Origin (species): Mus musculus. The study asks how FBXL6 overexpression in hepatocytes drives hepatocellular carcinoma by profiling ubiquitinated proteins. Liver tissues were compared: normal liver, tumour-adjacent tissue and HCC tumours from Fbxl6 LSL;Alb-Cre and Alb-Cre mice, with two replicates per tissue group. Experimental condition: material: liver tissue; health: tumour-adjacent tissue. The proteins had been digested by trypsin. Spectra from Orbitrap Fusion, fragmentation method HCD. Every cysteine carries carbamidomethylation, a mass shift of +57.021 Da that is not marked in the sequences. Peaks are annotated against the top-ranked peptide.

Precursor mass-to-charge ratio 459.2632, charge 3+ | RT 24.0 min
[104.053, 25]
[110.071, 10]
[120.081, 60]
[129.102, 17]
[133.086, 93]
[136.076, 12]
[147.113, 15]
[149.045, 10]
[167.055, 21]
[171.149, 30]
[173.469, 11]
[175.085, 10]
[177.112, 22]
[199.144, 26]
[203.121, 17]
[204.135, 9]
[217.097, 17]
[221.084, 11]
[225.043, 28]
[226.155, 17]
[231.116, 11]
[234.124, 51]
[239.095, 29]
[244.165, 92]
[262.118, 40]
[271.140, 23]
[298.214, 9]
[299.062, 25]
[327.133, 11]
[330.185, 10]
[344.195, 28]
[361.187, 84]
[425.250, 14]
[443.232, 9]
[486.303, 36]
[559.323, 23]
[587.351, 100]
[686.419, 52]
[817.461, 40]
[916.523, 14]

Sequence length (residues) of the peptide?
11 amino acid residues.

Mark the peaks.
104.053 Imm-M
120.081 Imm-F
129.102 y1-H2O
147.113 y1
171.149 VV-CO internal
199.144 VV internal
203.121 VM-CO internal
226.155 y2-H2O
231.116 VM internal
234.124 a2
244.165 y2
262.118 b2
298.214 VVV internal
330.185 VVM internal
344.195 TK[+114.0429] internal
361.187 b3
443.232 b4-NH3
486.303 y3
559.323 b5
587.351 y4
686.419 y5
817.461 y6
916.523 y7

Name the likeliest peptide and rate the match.
NFVVVMVTK[+114.0429]PK (prob. 0.99)

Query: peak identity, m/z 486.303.
Peak at m/z 486.303, assigned y3: the last 3 residues (KPK), charge 1+.